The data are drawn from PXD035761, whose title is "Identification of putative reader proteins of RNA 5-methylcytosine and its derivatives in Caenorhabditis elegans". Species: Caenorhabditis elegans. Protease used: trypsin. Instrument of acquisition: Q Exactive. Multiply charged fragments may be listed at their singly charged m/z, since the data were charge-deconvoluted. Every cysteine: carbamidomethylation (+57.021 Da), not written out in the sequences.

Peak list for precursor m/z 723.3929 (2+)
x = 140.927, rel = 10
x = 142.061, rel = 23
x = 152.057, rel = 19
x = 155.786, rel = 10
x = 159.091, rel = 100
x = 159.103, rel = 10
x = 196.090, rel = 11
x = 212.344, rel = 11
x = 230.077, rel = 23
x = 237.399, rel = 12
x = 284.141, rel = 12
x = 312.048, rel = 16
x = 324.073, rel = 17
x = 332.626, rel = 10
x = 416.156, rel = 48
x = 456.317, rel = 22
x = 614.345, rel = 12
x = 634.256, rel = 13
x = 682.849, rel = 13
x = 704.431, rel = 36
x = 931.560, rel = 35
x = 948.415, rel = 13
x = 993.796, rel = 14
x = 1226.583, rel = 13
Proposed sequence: DNWVNIFTPIVK (good)
Modified residues: none
Monoisotopic mass: 1444.7715 Da
Mass error: -0.1 ppm
Bond coverage: 5 of 11
Source protein: RNA-binding protein pno-1 (pno-1, O18216)
Residues whose order the peaks leave open: D1-N2, N5-I6, F7-T8, P9-K12
Identified fragments: 456.317 -> y4, 704.431 -> y6, 931.560 -> y8, 230.077 -> b2, 416.156 -> b3, 159.091 -> W immonium